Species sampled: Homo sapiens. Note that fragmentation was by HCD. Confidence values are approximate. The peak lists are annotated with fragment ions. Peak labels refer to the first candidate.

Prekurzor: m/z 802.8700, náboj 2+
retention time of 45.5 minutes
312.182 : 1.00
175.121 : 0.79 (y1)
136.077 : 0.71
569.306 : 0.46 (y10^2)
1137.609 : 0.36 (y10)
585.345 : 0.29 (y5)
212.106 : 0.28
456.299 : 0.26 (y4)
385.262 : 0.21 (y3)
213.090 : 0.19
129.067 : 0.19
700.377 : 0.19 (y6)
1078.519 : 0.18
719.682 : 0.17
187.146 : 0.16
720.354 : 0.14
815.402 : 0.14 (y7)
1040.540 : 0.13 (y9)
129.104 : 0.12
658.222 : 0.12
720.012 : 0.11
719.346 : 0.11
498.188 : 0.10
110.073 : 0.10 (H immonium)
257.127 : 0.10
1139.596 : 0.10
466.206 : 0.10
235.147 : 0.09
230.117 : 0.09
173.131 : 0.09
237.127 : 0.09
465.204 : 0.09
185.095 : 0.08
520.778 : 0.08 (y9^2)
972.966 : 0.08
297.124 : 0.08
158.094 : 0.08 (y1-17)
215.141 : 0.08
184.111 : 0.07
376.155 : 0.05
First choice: (ac)-QC(cam)HPPKDDEAPLR - good, 90%
Modified residues: acetylation on the N-terminus and carbamidomethylation on C2
Chemical formula: C67H105N21O23S
Precursor mass error: -9.9 ppm
Explained intensity: 39%
Backbone bonds with an ion: 8 of 12
Neutral mass: 1603.725 Da
Residues whose order the peaks leave open: Q1-H3, P5-K6, P11-L12